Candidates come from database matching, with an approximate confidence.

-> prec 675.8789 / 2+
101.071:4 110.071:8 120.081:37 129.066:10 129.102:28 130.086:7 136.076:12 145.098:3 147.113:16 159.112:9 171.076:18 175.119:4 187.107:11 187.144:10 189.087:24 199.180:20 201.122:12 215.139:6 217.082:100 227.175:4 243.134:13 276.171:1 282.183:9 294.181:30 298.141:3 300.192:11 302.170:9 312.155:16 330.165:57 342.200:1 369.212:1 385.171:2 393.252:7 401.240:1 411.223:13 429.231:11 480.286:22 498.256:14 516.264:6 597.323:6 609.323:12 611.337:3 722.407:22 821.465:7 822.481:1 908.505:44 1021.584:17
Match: TDIISVLESVFK (99%)
Modified residues: none
Elemental formula: C62H103N13O20
Precursor error: -0.7 ppm
Bond coverage: 9 of 11
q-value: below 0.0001
Precursor neutral mass: 1349.743 Da
Order not shown by the fragments: T1-D2, S5-V6
Ion assignments: 120.081: imm. F; 129.102: y1-H2O; 130.086: y1-NH3; 147.113: y1; 159.112: int(SV-CO); 187.107: int(SV); 189.087: a2; 199.180: int(II-CO); 201.122: int(IS); 215.139: int(LE-CO); 217.082: b2; 227.175: int(II); 243.134: int(LE); 276.171: y2-H2O; 282.183: int(ISV-H2O); 294.181: y2; 300.192: int(ISV); 302.170: a3; 312.155: b3-H2O; 330.165: b3; 342.200: int(DII); 393.252: y3; 429.231: int(DIIS); 480.286: y4; 609.323: y5; 611.337: b6-H2O; 722.407: y6; 908.505: y8; 1021.584: y9

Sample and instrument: Biological source: Arabidopsis thaliana. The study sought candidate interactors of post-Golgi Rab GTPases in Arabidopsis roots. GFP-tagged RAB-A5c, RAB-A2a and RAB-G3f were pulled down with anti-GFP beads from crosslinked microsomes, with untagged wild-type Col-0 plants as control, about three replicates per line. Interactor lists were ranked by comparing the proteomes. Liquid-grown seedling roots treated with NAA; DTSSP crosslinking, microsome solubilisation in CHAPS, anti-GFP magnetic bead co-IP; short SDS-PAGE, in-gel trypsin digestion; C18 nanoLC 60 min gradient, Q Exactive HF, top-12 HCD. Experimental condition: strain: Col-0; material: roots; treatment: naphthyl acetic acid; dose: 5 µM; time: 3 days after treatment (17 days growth); medium: 0.3x Murashige and Skoog, 1% sucrose, liquid; extract: anti-GFP co-immunoprecipitation of crosslinked microsomes. Cleavage enzyme: trypsin.